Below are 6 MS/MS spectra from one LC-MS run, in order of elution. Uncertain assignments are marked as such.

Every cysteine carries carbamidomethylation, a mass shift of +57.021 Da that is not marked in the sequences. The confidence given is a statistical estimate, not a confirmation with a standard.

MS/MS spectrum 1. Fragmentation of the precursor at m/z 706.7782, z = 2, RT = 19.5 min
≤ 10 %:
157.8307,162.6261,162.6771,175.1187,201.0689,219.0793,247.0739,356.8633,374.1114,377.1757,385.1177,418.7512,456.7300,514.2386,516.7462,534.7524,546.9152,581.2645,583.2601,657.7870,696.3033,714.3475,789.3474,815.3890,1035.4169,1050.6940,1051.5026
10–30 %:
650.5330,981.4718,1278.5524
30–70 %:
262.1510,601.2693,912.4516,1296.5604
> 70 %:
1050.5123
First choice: MDSS(ph)PTLSHDSR
Match probability: 90%
Also possible: MDS(ph)SPTLSHDSR [5%]
These differ only in where the modification sits.
Annotated peaks, assuming the first: 175.1187 (y1), 219.0793 (a2), 247.0739 (b2), 262.1510 (y2), 377.1757 (y3), 456.7300 (y8^2), 514.2386 (y4), 534.7524 (y10-98^2), 583.2601 (y5-18), 601.2693 (y5), 657.7870 (precursor-98^2), 714.3475 (y6), 815.3890 (y7), 912.4516 (y8), 981.4718 (y9-98)

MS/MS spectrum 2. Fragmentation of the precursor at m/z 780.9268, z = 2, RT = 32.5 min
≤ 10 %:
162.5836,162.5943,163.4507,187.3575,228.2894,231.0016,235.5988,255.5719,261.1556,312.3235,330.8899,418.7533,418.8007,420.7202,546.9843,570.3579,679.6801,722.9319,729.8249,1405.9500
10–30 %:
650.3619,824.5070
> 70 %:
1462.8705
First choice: SIERPLKS(ph)PLVNK
Match probability: 85%
Also possible: something unlisted [15%]
Annotated peaks: 261.1556 (y2), 570.3579 (y5), 824.5070 (b7)

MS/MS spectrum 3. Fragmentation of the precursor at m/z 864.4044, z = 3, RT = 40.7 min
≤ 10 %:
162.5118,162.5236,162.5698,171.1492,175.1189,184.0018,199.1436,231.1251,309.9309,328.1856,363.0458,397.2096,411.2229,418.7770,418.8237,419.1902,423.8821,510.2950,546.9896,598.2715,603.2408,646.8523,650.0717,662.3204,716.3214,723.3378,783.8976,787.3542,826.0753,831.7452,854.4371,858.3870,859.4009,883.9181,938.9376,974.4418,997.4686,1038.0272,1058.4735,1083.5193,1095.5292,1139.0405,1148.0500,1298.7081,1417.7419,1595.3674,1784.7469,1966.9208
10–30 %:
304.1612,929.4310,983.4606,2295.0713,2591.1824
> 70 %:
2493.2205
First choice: VVESLAQAEKDKHEAAALS(ph)DDER
Match probability: 99%
Annotated peaks: 171.1492 (a2), 175.1189 (y1), 199.1436 (b2), 304.1612 (y2), 328.1856 (b3), 397.2096 (b4-18), 419.1902 (y3), 510.2950 (b5-18), 598.2715 (y11-98^2), 603.2408 (y5-98), 662.3204 (y12-98^2), 716.3214 (y6-98), 787.3542 (y7-98), 831.7452 (precursor-98^3), 883.9181 (y16-98^2), 929.4310 (y9-98), 983.4606 (y18-98^2), 1038.0272 (b20-98^2), 1058.4735 (y10-98), 1083.5193 (y20-98^2), 1095.5292 (b21-98^2), 1148.0500 (y21-98^2), 1298.7081 (b12), 1417.7419 (b13-18), 2295.0713 (y21-98), 2591.1824 (precursor)

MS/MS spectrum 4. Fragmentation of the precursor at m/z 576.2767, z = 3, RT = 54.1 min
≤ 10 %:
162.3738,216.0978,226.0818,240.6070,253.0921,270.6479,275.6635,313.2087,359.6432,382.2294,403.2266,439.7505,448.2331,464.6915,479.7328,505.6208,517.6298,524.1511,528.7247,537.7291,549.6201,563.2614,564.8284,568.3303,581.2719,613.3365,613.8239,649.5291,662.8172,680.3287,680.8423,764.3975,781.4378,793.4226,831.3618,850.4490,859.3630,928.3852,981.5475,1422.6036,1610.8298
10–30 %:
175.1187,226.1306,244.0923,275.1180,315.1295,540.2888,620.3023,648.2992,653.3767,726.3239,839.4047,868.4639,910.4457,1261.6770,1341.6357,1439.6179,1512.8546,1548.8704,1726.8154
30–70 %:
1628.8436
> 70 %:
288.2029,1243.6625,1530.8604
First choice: RRS(ph)S(ph)VLSQLHDIR
Match probability: 99%
Annotated peaks: 175.1187 (y1), 240.6070 (b3^2), 270.6479 (y4^2), 275.1180 (b4-98^2), 288.2029 (y2), 313.2087 (b2), 382.2294 (b3-98), 403.2266 (y3), 464.6915 (b7-18^2), 528.7247 (b8-18^2), 537.7291 (b8^2), 540.2888 (y4), 648.2992 (b5-98), 653.3767 (y5), 764.3975 (y6-17), 781.4378 (y6), 831.3618 (a6), 850.4490 (y7-18), 859.3630 (b6), 868.4639 (y7), 928.3852 (b7-18), 981.5475 (y8), 1341.6357 (b11-98), 1422.6036 (b11-17), 1439.6179 (b11), 1726.8154 (precursor)

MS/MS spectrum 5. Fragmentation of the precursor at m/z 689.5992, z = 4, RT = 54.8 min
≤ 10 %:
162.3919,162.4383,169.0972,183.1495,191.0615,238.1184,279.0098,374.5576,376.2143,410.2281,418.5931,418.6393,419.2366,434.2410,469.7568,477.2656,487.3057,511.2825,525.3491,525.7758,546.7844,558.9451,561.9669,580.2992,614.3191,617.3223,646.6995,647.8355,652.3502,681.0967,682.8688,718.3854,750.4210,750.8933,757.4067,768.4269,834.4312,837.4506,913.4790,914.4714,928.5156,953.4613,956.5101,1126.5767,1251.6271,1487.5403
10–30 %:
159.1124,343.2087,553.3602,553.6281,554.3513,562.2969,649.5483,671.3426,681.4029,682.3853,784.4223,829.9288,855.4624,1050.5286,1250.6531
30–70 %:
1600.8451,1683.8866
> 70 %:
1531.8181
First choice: SVRPIQSSTTS(ph)PAISIHELGHTGATK
Match probability: 75%
Also possible: SVRPIQSSTT(ph)SPAISIHELGHTGATK [15%]
These differ only in where the modification sits.
Annotated peaks, assuming the first: 159.1124 (a2), 169.0972 (b2-18), 343.2087 (b3), 376.2143 (y4), 419.2366 (b8-18^2), 469.7568 (b9-18^2), 477.2656 (y5), 511.2825 (y15^3), 525.7758 (y10^2), 614.3191 (y6), 617.3223 (y12-17^2), 647.8355 (b13-98^2), 671.3426 (y7), 681.4029 (b6), 750.4210 (b7-18), 757.4067 (y15-18^2), 768.4269 (b7), 784.4223 (y8), 837.4506 (b8-18), 855.4624 (b8), 913.4790 (y9), 928.5156 (a9), 956.5101 (b9), 1050.5286 (y10), 1126.5767 (b11-98), 1250.6531 (y12), 1531.8181 (y15), 1600.8451 (y16-98)

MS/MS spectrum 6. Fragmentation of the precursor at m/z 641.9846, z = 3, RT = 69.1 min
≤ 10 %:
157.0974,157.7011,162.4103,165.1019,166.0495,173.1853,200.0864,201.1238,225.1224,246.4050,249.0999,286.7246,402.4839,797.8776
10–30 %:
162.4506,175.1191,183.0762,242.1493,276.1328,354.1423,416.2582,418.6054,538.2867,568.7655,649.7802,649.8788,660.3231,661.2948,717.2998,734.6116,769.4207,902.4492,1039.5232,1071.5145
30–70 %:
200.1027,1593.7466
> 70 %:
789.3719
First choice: AQIQLDTDHIEEDIQR
Match probability: 90%
Annotated peaks: 175.1191 (y1), 183.0762 (b2-17), 200.1027 (b2), 242.1493 (int. QI), 354.1423 (int. TDH), 416.2582 (y3), 568.7655 (y9-18^2), 660.3231 (y5), 789.3719 (y6), 797.8776 (y13-17^2), 902.4492 (y7), 1039.5232 (y8), 1593.7466 (y13-18)

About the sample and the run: Organism of origin: Carassius carassius. Sample details: material: brain; extract: phosphopeptides (TiO2 enrichment). Digestion protease: trypsin. Note that the instrument was Q Exactive.